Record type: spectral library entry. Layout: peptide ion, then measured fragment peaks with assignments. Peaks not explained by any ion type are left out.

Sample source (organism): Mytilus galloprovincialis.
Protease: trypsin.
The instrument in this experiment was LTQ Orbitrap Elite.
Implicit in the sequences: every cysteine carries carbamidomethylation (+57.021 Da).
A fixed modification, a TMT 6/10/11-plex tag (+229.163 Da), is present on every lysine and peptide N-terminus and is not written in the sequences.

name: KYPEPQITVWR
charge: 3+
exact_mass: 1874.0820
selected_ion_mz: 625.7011
mass_to_charge: [175.119, 230.170, 294.217, 339.202, 344.171, 361.198, 561.315, 587.427, 674.398, 722.497, 750.493, 802.455, 899.508, 948.589, 976.589, 1125.604, 1173.703, 1201.697, 1288.658]
height: [0.435, 1.000, 0.158, 0.131, 0.169, 0.116, 0.157, 0.190, 0.181, 0.489, 0.301, 0.193, 0.856, 0.370, 0.437, 0.443, 0.211, 0.526, 0.177]
label: ["y_1", "tag ion", "b_1 2+", "int(PQI)", "y_2-NH3", "y_2", "y_4", "b_1", "y_5", "a_2", "b_2", "y_6", "y_7", "a_4", "b_4", "y_9", "a_6", "b_6", "y_10"]
Assignment confidence: near certain, 99%